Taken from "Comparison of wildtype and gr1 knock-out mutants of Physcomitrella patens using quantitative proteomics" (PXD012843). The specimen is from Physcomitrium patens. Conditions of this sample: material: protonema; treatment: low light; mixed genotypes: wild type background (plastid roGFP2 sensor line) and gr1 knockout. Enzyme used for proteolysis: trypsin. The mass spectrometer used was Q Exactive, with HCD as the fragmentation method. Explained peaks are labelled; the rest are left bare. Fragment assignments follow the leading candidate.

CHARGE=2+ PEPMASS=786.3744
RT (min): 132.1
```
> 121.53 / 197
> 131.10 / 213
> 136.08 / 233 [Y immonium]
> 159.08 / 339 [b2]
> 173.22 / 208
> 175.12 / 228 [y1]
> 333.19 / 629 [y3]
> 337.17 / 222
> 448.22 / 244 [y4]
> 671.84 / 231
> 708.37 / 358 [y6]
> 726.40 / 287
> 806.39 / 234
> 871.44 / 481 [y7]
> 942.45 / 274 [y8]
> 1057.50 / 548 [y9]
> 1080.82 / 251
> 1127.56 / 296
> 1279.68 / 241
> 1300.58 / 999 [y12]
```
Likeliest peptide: ASIGGEDAYFIDGTR (99%)
PTMs: none; Molecular formula: C68H102N18O25; Theoretical neutral mass: 1570.7264 Da; Mass error: +5.0 ppm; Matched intensity: 65%; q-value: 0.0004; Protein match: Protein phosphatase (LOC112278040, A0A2K1ICB8); Measured neutral mass: 1570.734 Da; Residues whose order the peaks leave open: A1-S2, G4-E6, F10-I11, G13-T14